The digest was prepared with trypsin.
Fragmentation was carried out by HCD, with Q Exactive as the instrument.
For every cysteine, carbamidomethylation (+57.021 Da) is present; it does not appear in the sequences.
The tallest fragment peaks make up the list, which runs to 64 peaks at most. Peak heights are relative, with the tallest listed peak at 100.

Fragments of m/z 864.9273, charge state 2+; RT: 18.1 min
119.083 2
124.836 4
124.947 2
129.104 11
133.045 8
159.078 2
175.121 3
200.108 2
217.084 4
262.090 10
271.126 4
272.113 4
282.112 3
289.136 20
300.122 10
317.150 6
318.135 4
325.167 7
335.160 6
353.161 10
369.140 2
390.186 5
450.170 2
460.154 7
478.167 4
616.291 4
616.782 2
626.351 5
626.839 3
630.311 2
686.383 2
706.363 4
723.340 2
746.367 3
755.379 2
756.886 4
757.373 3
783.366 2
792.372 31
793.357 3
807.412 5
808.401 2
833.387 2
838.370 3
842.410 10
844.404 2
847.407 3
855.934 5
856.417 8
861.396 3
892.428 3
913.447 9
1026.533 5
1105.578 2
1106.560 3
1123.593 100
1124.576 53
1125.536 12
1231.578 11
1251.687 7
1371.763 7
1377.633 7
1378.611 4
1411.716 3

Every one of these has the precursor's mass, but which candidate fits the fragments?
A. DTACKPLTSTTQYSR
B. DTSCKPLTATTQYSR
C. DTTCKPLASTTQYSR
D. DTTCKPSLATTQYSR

Answer C: DTTCKPLASTTQYSR.

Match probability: 99%
Explained peaks: 175.121 (y1), 755.379 (y6), 842.410 (y7), 913.447 (y8), 1026.533 (y9), 1123.593 (y10), 1251.687 (y11), 626.351 (y11++), 1411.716 (y12), 706.363 (y12++), 756.886 (y13++), 807.412 (y14++), 217.084 (b2), 318.135 (b3), 478.167 (b4), 1105.578 (y10-H2O), 1106.560 (y10-NH3), 300.122 (b3-H2O), 460.154 (b4-H2O), 450.170 (a4), 856.417 (precursor-NH3++), 390.186 (int TCK), 133.045 (imm C(cam))